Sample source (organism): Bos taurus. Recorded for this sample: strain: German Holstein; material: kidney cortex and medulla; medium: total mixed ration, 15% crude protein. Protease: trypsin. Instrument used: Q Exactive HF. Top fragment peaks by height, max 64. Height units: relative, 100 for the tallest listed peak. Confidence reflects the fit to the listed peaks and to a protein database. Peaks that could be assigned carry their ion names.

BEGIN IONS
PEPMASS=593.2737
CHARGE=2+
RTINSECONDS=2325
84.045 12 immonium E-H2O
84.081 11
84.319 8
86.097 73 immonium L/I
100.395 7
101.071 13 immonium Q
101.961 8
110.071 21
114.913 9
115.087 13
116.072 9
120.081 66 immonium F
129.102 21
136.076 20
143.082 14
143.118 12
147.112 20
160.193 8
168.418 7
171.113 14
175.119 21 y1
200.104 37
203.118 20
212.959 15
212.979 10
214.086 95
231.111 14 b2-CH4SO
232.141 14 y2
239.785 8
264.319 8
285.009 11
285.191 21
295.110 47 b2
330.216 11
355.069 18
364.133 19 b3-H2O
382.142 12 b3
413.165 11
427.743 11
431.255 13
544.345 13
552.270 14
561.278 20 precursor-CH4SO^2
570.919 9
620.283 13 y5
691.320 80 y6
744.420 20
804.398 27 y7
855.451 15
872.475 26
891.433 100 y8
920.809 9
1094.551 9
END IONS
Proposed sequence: FM[+15.9949]SIAEQMGR [secure]
Theoretical neutral mass: 1184.5318 Da
Precursor error: +0.9 ppm
Share of listed intensity explained: 47%
Backbone bonds with an ion: 6 of 9
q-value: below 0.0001
Protein's organism: Bos taurus
Order not shown by the fragments: F1-M2, E6-M8